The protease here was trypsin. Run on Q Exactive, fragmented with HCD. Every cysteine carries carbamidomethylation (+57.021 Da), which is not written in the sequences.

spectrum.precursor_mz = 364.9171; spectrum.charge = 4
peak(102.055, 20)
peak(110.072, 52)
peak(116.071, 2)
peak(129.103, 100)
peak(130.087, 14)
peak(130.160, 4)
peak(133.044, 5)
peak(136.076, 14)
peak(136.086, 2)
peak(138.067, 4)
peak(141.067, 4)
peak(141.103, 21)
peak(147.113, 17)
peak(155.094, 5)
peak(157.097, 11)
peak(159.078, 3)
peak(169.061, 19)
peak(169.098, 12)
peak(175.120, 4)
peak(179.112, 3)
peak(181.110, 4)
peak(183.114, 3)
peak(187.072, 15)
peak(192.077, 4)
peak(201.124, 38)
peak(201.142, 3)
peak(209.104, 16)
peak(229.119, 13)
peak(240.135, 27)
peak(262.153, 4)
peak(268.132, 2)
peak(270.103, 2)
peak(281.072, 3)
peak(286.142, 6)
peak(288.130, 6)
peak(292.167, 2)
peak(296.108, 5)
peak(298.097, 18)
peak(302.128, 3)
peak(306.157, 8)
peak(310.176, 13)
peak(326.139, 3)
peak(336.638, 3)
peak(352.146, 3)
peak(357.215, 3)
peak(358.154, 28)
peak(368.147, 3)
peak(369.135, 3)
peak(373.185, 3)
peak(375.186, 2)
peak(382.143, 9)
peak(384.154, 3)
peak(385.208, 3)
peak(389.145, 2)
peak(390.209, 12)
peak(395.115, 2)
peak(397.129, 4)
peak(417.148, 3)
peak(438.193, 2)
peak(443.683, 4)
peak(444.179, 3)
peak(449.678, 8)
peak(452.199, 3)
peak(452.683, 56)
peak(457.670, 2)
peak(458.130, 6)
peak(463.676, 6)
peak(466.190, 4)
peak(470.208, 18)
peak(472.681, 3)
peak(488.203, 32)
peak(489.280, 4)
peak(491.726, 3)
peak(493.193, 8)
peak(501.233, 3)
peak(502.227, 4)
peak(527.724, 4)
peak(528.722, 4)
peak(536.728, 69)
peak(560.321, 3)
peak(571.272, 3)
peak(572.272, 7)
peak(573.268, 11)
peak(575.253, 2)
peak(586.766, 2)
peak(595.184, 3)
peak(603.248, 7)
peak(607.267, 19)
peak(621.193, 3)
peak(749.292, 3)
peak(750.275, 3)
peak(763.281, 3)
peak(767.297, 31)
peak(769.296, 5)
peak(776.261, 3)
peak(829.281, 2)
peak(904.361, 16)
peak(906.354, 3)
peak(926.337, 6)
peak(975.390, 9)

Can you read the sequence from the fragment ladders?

Precursor (4+) at m/z 364.9171: neutral mass 1455.639 Da.

y ladder (C-terminus first), start = water + proton (19.018):
y1 147.113: +128.095 = K
y2 310.176: +163.063 = Y
y3 470.208: +160.032 = C(+57.02)
y4 607.267: +137.059 = H
y5 767.297: +160.030 = C(+57.02)
y6 904.361: +137.064 = H
y7 975.390: +71.029 = A
Beyond the last y ion, up to the whole peptide (MH+): 481.26 = a gap, left open

b series, N-terminal residue first, counted from a proton (1.007):
b2 229.119: +228.112 = maybe D + L/I, or E + V, or M + P; order not shown
b3 286.142: +57.023 = G
b4 385.208: +99.066 = V

Across the two ladders, b 385.208 to the complement of y 975.390: 97.06 = P

These singly charged ions give only part of the sequence: {228.112}GVPAHCHCYK.

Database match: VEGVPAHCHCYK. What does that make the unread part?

- VE: calculated 228.111, observed 228.112
Calculated mass 1455.639 Da; observed 1455.639 Da.

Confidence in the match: 99%
Identified fragments:
102.055 immonium E
110.072 immonium H
129.103 y1-18
130.087 y1-17
133.044 immonium C(cam)
136.076 immonium Y
141.103 internal PA-28
147.113 y1
157.097 internal GV
159.078 internal EG-28
169.061 internal EG-18
169.098 internal PA
181.110 internal AH-28
187.072 internal EG
201.124 a2
209.104 internal AH
229.119 b2
268.132 b3-18
270.103 internal HC-28
286.142 b3
292.167 y2-18
298.097 internal HC
302.128 y6^3+
306.157 internal PAH
310.176 y2
357.215 a4
358.154 y8^3+
369.135 internal AHC
384.154 y5^2+
385.208 b4
452.199 y3-18
452.683 y6^2+
458.130 internal CHC
466.190 internal PAHC
470.208 y3
488.203 y7^2+
536.728 y8^2+
595.184 internal HCHC
603.248 internal PAHCH
607.267 y4
621.193 internal CHCY
750.275 y5-17
763.281 internal PAHCHC
767.297 y5
904.361 y6
975.390 y7